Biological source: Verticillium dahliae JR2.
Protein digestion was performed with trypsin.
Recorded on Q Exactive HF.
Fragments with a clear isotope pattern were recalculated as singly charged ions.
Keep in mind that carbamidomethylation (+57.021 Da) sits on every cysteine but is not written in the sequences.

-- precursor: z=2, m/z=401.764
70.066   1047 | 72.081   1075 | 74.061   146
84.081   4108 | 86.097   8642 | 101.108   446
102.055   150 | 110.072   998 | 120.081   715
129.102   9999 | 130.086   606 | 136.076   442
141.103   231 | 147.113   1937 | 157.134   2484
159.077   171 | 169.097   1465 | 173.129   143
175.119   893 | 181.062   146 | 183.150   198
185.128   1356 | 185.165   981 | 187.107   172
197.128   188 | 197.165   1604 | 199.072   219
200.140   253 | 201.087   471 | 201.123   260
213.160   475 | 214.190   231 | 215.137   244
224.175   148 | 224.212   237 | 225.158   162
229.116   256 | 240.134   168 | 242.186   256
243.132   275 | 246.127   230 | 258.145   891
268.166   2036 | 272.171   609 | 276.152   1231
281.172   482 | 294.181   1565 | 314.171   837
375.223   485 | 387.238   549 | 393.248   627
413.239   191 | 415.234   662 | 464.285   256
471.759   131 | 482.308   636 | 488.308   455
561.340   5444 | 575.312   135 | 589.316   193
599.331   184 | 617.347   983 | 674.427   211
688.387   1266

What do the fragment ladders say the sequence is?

Precursor m/z = 401.764, charge = 2+, neutral mass = 801.513 Da.

y-ion series, C-terminus onward, starting at 19.018 (water plus a proton):
y1 147.113: +128.095 = K
y2 294.181: +147.068 = F
y3 393.248: +99.067 = V
y4 464.285: +71.037 = A
y5 561.340: +97.055 = P
y6 674.427: +113.087 = L/I
Gap from the last y ion to MH+: 128.09 = K

The matched sequence, KIPAVFK, has a theoretical mass of 801.511 Da. Caveat: nothing in these steps tells L from I.

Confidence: very strong
Identified fragments:
m/z 129.102: y1-18
m/z 86.097: L/I immonium
m/z 561.340: y5
m/z 84.081: K-17 immonium
m/z 268.166: internal PAV
m/z 147.113: y1
m/z 294.181: y2
m/z 72.081: V immonium
m/z 70.066: P immonium
m/z 120.081: F immonium
m/z 415.234: internal PAVF
m/z 393.248: y3
m/z 130.086: y1-17
m/z 281.172: y5^2
m/z 101.108: a1
m/z 464.285: y4
m/z 242.186: b2
m/z 214.190: a2
m/z 674.427: y6
m/z 197.128: b4-17^2
m/z 225.158: b2-17
m/z 224.175: b2-18